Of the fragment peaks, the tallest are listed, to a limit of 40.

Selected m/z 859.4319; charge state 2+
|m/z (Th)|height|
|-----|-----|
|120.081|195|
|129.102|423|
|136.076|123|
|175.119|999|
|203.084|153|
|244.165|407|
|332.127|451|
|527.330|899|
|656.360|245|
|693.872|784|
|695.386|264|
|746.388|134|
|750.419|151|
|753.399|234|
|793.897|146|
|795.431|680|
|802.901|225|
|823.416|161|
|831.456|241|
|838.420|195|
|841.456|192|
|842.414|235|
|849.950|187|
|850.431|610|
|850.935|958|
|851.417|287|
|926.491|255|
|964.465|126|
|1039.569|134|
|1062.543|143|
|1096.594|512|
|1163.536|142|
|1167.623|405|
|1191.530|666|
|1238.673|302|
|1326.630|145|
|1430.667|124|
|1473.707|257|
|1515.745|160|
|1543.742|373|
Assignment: MAEMAAGLMREPAALR (prob. 0.90)
Modifications: none
Molecular formula: C71H124N22O21S3
Precursor error: +1.1 ppm
Backbone bonds with an ion: 6 of 15
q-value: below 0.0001
Organism: Akkermansia muciniphila
Measured neutral mass: 1716.849 Da
Peak identities:
y1 +R	175.119
y5	527.330
y13^2	693.872
y15^2 +AE	793.897
b2 +MA	203.084
b3 +E	332.127
b11	1191.530
b14 +PAA	1430.667
b15 +L	1543.742
y8-17	926.491
y9-17	1039.569
y10-17	1096.594
y11-17	1167.623
y12-17	1238.673
a11	1163.536
a15	1515.745
p-18^2	850.431
p-18^2 M+1	850.935

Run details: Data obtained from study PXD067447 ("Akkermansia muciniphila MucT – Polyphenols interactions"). Biological source: Akkermansia muciniphila ATCC BAA-835. enzyme=trypsin. Instrument: Orbitrap Exploris 480, HCD.